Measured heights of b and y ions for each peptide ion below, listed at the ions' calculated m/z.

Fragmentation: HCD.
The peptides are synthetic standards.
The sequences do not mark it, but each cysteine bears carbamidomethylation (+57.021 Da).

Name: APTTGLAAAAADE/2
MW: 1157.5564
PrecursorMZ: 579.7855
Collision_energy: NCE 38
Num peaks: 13
148.060 100 y1
169.097 12 b2
263.087 84 y2
270.145 6 b3
334.124 6 y3
371.193 6 b4
405.162 3 y4
428.214 8 b5
541.298 26 b6
612.335 34 b7
683.372 44 b8
754.409 27 b9
825.446 9 b10

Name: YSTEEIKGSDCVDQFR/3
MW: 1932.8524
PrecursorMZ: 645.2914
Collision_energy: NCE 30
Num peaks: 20
175.119 30 y1
251.103 53 b2
283.140 3 y4²⁺
322.187 15 y2
412.690 6 y6²⁺
450.246 47 y3
565.273 73 y4
606.277 63 y10²⁺
662.819 43 y11²⁺
664.341 27 y5
723.320 5 b6
727.341 50 y12²⁺
791.862 44 y13²⁺
824.372 36 y6
842.386 100 y14²⁺
885.902 78 y15²⁺
939.399 10 y7
1026.431 14 y8
1083.452 80 y9
1211.547 31 y10

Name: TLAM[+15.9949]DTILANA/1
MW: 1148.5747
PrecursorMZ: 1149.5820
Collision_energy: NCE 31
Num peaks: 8
204.098 9 y2
215.139 34 b2
286.176 56 b3
433.212 45 b4
548.238 100 b5
649.286 76 b6
762.370 38 b7
875.454 11 b8

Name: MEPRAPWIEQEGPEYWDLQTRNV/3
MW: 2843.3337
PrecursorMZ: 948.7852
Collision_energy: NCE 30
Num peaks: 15
261.090 34 b2
489.278 26 y4
514.244 22 b4
617.337 45 y5
710.846 34 y11²⁺
730.421 49 y6
845.448 59 y7
868.413 26 b7
981.497 46 b8
1031.527 100 y8
1110.540 54 b9
1194.590 42 y9
1367.641 38 b11
1420.686 22 y11
1477.707 41 y12

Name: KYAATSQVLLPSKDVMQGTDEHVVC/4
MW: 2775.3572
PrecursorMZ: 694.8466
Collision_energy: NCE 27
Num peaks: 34
179.048 78 y1
278.117 9 y2
292.166 2 b2
375.693 8 b7²⁺
425.227 14 b8²⁺
434.240 4 b4
481.769 9 b9²⁺
514.244 3 y4
522.724 2 y9²⁺
535.287 4 b5
538.311 5 b10²⁺
567.924 10 y15³⁺
605.619 2 y16³⁺
622.320 3 b6
643.287 4 y5
676.336 8 y18³⁺
750.378 25 b7
751.914 5 b14²⁺
758.314 3 y6
759.340 3 y13²⁺
800.734 9 b22³⁺
801.448 10 b15²⁺
849.446 42 b8
851.382 100 y15²⁺
859.361 3 y7
866.779 6 b24³⁺
866.969 4 b16²⁺
907.924 15 y16²⁺
916.383 15 y8
962.531 32 b9
964.466 13 y17²⁺
1014.000 4 y18²⁺
1075.615 9 b10
1175.482 4 y10

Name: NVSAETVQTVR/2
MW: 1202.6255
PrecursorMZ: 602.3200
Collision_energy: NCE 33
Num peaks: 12
175.119 8 y1
214.119 22 b2
274.187 2 y2
301.151 4 b3
372.188 1 b4
375.235 4 y3
503.294 8 y4
602.362 17 y5
703.410 21 y6
832.452 23 y7
903.489 24 y8
990.521 100 y9